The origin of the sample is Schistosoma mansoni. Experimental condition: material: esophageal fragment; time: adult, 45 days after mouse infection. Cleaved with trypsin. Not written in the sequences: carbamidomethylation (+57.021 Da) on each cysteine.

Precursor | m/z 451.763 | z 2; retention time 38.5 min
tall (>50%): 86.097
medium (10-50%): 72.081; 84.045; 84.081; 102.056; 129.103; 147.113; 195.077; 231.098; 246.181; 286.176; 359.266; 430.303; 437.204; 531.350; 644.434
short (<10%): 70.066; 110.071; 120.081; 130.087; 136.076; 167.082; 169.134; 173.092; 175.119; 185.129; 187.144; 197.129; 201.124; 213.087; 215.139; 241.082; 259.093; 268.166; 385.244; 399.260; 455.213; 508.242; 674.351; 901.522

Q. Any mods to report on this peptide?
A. None to report.

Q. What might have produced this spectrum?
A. EELTAIVK (almost certain, 99%)

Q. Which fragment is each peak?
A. 147.113 y1 | 246.181 y2 | 359.266 y3 | 430.303 y4 | 531.350 y5 | 644.434 y6 | 259.093 b2 | 129.103 y1-H2O | 130.087 y1-NH3 | 241.082 b2-H2O | 455.213 b4-H2O | 102.056 a1 | 231.098 a2 | 173.092 internal-TA | 185.129 internal-AI | 187.144 internal-LT-CO | 197.129 internal-LT-H2O | 215.139 internal-LT | 268.166 internal-LTA-H2O | 286.176 internal-LTA | 385.244 internal-TAIV | 399.260 internal-LTAI | 72.081 imm. V | 84.045 imm. E-H2O | 84.081 imm. K-NH3 | 86.097 imm. L/I

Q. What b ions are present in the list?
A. b2.

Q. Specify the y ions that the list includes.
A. y1, y2, y3, y4, y5 and y6.

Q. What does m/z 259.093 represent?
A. m/z 259.093, ion b2, the first 2 residues (EE), charge 1+.

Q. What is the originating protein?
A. Large ribosomal subunit protein eL36 (Q15ET2), residues 90 to 97.